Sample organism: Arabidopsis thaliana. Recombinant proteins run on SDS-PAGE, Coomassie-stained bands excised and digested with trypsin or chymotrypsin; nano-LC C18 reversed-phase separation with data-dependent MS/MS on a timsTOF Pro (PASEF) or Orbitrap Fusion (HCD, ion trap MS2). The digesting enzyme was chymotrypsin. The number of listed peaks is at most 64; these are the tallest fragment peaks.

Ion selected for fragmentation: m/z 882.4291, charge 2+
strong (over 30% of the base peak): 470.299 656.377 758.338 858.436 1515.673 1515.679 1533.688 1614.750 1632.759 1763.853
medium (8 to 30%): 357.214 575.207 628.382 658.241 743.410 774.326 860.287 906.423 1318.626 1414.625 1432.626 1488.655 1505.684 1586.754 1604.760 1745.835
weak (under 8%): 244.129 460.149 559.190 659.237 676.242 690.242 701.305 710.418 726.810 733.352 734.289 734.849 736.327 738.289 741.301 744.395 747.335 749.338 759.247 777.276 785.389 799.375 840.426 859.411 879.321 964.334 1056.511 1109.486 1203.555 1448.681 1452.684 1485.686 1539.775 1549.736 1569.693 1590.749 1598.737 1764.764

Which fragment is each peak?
[(906.423, "y8"), (244.129, "b2 +KD"), (357.214, "b3 +I"), (470.299, "b4 +L"), (656.377, "b5 +W"), (743.410, "b6 +S"), (858.436, "b7 +D"), (1533.688, "b13"), (1632.759, "b14 +V"), (840.426, "b7-H2O"), (1414.625, "b12-H2O"), (1515.679, "b13-H2O"), (758.338, "b13-H2O^2"), (1614.750, "b14-H2O"), (628.382, "a5"), (1604.760, "a14"), (1763.853, "prec")]

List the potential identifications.
KDILWSDPTM(ox)NDTVL - confident